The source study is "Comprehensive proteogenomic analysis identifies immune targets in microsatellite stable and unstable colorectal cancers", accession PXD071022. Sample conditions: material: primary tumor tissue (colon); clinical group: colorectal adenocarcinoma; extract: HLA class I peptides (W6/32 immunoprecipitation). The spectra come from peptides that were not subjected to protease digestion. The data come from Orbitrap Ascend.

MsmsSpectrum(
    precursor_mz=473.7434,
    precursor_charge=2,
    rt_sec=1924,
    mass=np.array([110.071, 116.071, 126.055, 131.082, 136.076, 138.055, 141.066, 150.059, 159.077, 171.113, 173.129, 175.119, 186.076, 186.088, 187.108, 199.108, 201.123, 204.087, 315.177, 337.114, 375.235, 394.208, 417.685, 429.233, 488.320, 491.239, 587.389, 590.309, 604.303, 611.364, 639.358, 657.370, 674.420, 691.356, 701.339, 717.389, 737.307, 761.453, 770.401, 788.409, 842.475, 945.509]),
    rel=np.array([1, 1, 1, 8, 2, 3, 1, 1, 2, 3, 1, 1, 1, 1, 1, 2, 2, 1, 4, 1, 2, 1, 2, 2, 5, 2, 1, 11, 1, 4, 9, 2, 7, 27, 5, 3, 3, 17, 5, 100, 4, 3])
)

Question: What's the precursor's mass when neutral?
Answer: It comes to 945.472 Da, via (m/z − 1.00728) × 2.

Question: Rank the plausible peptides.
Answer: SAPTVRNAM (prob. 0.99)

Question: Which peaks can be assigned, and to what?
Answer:
a2+: 131.08
b2-H2O+: 141.07
y1+: 150.06
b2+: 159.08
internal PT-CO: 171.11
internal TV-CO: 173.13
internal PT: 199.11
internal TV: 201.12
y4+: 491.24
y5+: 590.31
internal PTVRNA: 639.36
y6+: 691.36
y7-H2O+: 770.40
y7+: 788.41
Likely co-fragmented peptide: NASSVIVTR [z=2] - y1+ 175.12, b2+ 186.09, y3+ 375.24, y4+ 488.32, y5+ 587.39, y6+ 674.42, y7+ 761.45